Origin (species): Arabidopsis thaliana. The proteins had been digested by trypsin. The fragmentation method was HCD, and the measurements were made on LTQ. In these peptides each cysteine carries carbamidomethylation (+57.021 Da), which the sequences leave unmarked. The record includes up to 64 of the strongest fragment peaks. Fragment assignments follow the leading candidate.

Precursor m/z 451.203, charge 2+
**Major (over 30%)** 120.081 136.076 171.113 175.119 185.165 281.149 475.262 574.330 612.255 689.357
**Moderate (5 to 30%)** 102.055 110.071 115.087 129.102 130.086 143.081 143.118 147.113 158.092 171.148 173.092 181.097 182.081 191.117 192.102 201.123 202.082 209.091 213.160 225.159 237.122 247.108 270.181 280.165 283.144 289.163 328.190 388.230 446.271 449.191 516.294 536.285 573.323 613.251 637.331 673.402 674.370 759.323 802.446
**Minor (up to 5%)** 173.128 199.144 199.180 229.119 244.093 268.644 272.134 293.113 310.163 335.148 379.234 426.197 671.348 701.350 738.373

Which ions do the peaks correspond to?
175.119 is y1 +R; 335.148 is y2 +C; 449.191 is y3 +N; 612.255 is y4 +Y; 759.323 is y5 +F; 143.081 is b2 +AA; 158.092 is y1-NH3; 115.087 is a2; 120.081 is imm. F; 136.076 is imm. Y

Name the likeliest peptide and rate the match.
AAFYNCR - 0.98

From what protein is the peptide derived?
Probable pectinesterase 49 (PME49, Q9LY18), residues 185 to 191 (not unique: other genes encoding it, 1).

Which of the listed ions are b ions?
b2.

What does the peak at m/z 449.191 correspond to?
m/z 449.191 is identified as y3, representing the last 3 residues (NCR), charge 1+.